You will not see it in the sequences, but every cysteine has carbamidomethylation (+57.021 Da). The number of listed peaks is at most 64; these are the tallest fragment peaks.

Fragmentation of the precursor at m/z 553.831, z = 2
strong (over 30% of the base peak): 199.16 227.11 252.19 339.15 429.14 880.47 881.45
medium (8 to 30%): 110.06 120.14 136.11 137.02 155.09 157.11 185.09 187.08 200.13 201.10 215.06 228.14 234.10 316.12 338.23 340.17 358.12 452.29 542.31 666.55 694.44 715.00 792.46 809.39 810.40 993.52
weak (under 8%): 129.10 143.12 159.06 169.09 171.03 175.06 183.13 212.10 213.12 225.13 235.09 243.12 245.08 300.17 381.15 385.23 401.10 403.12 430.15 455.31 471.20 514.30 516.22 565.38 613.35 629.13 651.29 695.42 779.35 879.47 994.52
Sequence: LLADELISPK(+8), 0.99
Molecular formula: C44[13C]6H87N9[15N]2O16; Source protein: Phosphorylase b kinase regulatory subunit beta (PHKB, Q93100); Taxon: Homo sapiens; Stretches of unproven order: none
Ions assigned:
mz,ion
155.09,y1
252.19,y2
339.15,y3
452.29,y4
565.38,y5
694.44,y6
809.39,y7
880.47,y8
993.52,y9
227.11,b2
542.31,b5
137.02,y1-H2O
234.10,y2-H2O
792.46,y7-NH3
199.16,a2
385.23,a4
514.30,a5
695.42,y6 isotope
810.40,y7 isotope
881.45,y8 isotope
994.52,y9 isotope

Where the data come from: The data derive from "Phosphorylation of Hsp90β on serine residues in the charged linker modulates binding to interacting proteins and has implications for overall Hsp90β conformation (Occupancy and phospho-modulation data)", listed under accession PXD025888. Sample: Homo sapiens. MS instrument: Orbitrap Fusion. Expect fragment mass errors of up to 0.5 m/z.